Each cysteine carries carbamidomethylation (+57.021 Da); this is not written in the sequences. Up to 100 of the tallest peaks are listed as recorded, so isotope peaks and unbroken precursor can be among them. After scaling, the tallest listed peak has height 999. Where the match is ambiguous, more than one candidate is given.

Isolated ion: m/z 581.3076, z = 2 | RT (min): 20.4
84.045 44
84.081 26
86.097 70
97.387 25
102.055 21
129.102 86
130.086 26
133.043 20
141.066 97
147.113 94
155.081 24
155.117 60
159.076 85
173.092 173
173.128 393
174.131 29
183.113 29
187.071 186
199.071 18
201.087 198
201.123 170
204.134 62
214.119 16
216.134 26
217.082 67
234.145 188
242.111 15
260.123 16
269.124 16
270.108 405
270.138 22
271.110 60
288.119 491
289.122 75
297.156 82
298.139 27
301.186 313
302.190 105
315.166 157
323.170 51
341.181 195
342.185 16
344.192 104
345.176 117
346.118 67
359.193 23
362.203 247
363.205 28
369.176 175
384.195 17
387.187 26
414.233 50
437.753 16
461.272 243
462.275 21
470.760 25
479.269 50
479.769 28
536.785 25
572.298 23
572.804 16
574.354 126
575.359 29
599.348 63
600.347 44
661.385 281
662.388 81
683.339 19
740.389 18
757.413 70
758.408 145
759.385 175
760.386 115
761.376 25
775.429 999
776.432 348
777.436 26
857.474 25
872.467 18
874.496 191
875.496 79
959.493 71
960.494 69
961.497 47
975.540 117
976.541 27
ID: ADTVNSLVQSK (99%)
PTMs: none | Monoisotopic mass: 1160.6037 Da | Error: -2.6 ppm | Cleavages seen: 9 of 10 | Protein: Neuropeptide (NEZAVI_LOCUS10464, A0A9P0HGL9) | Neutral mass: 1160.601 Da | Residues whose order the peaks leave open: A1-D2
Fragment annotation: imm(Q-NH3) 84.05; imm(K-NH3) 84.08; imm(L/I) 86.10; y1-H2O+ 129.10; y1-NH3+ 130.09; y1+ 147.11; a2+ 159.08; int. TV-CO 173.13; int. TV-CO M+1 174.13; int. TV-H2O 183.11; b2+ 187.07; int. DT-H2O 199.07; int. TV 201.12; int. VN 214.12; y2-H2O+ 216.13; int. DT 217.08; y2+ 234.15; a3+ 260.12; b3-H2O+ 270.11; b3-H2O+ M+1 271.11; b3+ 288.12; b3+ M+1 289.12; int. TVN-H2O 297.16; int. TVN 315.17; y3-H2O+ 344.19; y3-NH3+ 345.18; a4+ 359.19; y3+ 362.20; y3+ M+1 363.21; b4-H2O+ 369.18; b4+ 387.19; int. VNSL 414.23; y8++ 437.75; y4+ 461.27; y4+ M+1 462.28; y9-H2O++ 479.27; y9-H2O++ M+1 479.77; y10-H2O++ 536.79; prec-H2O++ 572.30; prec-H2O++ M+1 572.80; y5+ 574.35; y5+ M+1 575.36; y6+ 661.39; y6+ M+1 662.39; b7-H2O+ 683.34; y7-H2O+ 757.41; y7-NH3+ 758.41; y7+ 775.43; y7+ M+1 776.43; y7+ M+2 777.44; y8-NH3+ 857.47; y8+ 874.50; y8+ M+1 875.50; y9+ 975.54; y9+ M+1 976.54

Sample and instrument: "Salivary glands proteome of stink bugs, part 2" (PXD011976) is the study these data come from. The sample analysed here came from Nezara viridula. Sample conditions: material: salivary glands; sex and stage: mature female; extract: soluble protein extract, trypsin digest. The peptides result from digestion with trypsin. Instrument | Q Exactive Plus.